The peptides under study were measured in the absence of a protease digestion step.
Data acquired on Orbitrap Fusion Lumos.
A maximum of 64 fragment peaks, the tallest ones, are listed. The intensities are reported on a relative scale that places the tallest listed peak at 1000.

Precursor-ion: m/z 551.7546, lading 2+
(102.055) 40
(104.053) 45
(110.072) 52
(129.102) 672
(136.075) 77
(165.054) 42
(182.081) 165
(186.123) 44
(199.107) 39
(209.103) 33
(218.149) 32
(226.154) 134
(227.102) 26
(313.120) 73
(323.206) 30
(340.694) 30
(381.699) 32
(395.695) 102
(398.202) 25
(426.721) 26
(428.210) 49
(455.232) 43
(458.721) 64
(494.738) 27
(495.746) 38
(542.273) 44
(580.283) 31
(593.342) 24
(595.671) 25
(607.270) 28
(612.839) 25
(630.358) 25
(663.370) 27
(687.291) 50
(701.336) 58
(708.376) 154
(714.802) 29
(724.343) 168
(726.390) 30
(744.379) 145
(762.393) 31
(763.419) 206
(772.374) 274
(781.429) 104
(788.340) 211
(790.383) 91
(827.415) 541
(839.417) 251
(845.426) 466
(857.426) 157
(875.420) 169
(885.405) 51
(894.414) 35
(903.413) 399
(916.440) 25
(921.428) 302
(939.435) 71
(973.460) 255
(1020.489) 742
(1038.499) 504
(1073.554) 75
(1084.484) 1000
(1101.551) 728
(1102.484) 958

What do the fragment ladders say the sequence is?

Taking the precursor at m/z 551.7546 with its charge of 2+, we get a neutral mass of 1101.495 Da.

y series from the C-terminal end, starting value H2O + H+ (19.018):
y1 182.081: +163.063 = Y
y2 313.120: +131.039 = M
y ion 687.291: +374.171 = a gap that this step does not resolve
y ion 788.340: +101.049 = T
y ion 916.440: +128.100 = K
y ion 973.460: +57.020 = G
Subtracting the last y ion from MH+: 129.04 = E

b-ion ladder, read starting at the N-terminus, from a single proton (1.007):
b ion 790.383: +789.376 = a gap that this step does not resolve
b ion 921.428: +131.045 = M
Step from the last b ion to MH+ less water: 163.06 = Y

The steps fix EGKT[374.171]MY, where a mass stands for residues that they leave open.

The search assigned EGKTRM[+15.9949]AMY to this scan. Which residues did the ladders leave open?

RM[+15.9949]A accounts for the 374.171 gap (calc. 374.174).
The peptide's calculated mass is 1101.495 Da.

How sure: 99%
Fragment matches: a1 102.055; imm. M 104.053; imm. Y 136.075; y1 182.081; y2 313.120; b7(2+) 395.695; b4-H2O 398.202; y7-CH4SO(2+) 426.721; y7(2+) 458.721; y5 687.291; b6-H2O 701.336; y6-CH4SO 724.343; b7-CH4SO 726.390; a7 762.393; b7-H2O 772.374; y6 788.340; b7 790.383; b8-CH4SO 857.426; b8-H2O 903.413; y7 916.440; b8 921.428; y8 973.460